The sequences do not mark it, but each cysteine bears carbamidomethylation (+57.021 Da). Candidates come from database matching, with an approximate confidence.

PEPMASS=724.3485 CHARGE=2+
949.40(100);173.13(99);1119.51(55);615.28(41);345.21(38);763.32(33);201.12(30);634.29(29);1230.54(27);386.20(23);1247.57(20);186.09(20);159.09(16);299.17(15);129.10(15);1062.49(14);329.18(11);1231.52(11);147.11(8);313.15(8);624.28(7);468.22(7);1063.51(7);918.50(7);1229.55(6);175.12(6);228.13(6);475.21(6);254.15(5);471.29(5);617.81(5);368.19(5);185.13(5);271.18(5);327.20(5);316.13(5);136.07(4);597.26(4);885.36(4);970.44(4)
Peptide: TVQGIWECEPTK - 99%
PTMs: only the fixed ones
Calculated monoisotopic mass: 1446.6813 Da
Share of listed intensity explained: 88%
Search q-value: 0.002
Protein: DUF7596 domain-containing protein (C01B10.11, Q3Y3Z9)
Protein's organism: Caenorhabditis elegans
Termini: one end was not made by the enzyme
Peak assignments: 949.40: y7, 173.13: a2, 1119.51: y9, 615.28: y10-H2O++, 345.21: y3, 763.32: y6, 201.12: b2, 634.29: y5, 1230.54: y10-NH3, 386.20: b4, 1247.57: y10, 186.09: internal QG, 159.09: imm W, 299.17: internal QGI, 129.10: y1-H2O, 1062.49: y8, 329.18: b3, 147.11: y1, 624.28: y10++, 1229.55: y10-H2O, 228.13: internal VQ, 475.21: y7++, 368.19: b4-H2O, 327.20: y3-H2O, 316.13: internal WE

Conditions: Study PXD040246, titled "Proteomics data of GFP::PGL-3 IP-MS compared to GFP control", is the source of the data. Sample species: Caenorhabditis elegans. Experimental condition: material: embryos; treatment: heat stress (26 °C); extract: GFP-Trap immunoprecipitation. The peptides result from digestion with trypsin. Mass spectrometer Orbitrap Exploris 480, fragmentation HCD.